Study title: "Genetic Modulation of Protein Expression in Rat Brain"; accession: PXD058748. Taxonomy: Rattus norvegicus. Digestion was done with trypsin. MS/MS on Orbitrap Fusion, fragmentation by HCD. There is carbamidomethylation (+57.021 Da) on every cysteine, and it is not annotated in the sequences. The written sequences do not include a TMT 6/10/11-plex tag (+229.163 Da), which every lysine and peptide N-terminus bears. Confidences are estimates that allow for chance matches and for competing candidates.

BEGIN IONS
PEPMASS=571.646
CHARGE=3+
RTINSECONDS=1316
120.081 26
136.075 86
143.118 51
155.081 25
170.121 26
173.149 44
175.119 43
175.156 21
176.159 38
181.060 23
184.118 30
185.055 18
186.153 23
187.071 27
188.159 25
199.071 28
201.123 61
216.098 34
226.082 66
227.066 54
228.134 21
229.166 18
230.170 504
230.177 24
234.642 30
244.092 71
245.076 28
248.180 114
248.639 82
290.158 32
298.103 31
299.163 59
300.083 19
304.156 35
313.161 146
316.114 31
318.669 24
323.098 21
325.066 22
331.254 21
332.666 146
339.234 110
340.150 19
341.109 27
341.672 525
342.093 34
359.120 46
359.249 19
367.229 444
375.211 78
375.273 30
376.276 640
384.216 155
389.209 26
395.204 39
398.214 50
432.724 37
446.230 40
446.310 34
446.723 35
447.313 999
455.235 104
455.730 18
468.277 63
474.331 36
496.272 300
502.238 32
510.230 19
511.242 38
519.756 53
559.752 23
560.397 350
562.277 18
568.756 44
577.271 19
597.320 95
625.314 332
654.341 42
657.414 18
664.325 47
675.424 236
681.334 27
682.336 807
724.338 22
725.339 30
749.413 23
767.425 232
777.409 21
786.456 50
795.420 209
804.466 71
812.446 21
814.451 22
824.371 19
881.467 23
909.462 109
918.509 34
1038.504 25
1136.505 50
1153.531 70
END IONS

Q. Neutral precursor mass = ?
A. 1711.916 Da, which is the difference m/z − 1.00728 multiplied by 3.

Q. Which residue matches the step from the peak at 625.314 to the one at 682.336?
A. The gap comes to 57.022. The residue that fits is glycine (G), residue mass 57.021.

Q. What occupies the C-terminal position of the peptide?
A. Lysine [K].

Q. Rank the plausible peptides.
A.
1. HEEGLNEDLAK	0.99

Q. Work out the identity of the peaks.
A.
  184.118 b1^2+
  187.071 int EG
  216.098 int NE-28
  226.082 int NE-18
  227.066 int ED-18
  228.134 int LN
  230.170 intact tag
  244.092 int NE
  245.076 int ED
  248.639 b2^2+
  298.103 int EEG-18
  304.156 b3-18^2+
  313.161 b3^2+
  316.114 int EEG
  332.666 b4-18^2+
  339.234 a1
  341.109 int NED-18
  341.672 b4^2+
  359.120 int NED
  359.249 y1-17
  367.229 b1
  376.276 y1
  389.209 b5-18^2+
  398.214 b5^2+
  446.230 b6-18^2+
  446.723 b6-17^2+
  447.313 y2
  455.235 b6^2+
  468.277 a2
  496.272 b2
  511.242 b7-17^2+
  519.756 b7^2+
  560.397 y3
  568.756 b8-17^2+
  577.271 b8^2+
  597.320 a3
  625.314 b3
  654.341 a4
  657.414 y4-18
  664.325 b4-18
  675.424 y4
  682.336 b4
  767.425 a5
  777.409 b5-18
  786.456 y5-18
  795.420 b5
  804.466 y5
  881.467 a6
  909.462 b6
  918.509 y6
  1038.504 b7
  1136.505 b8-17
  1153.531 b8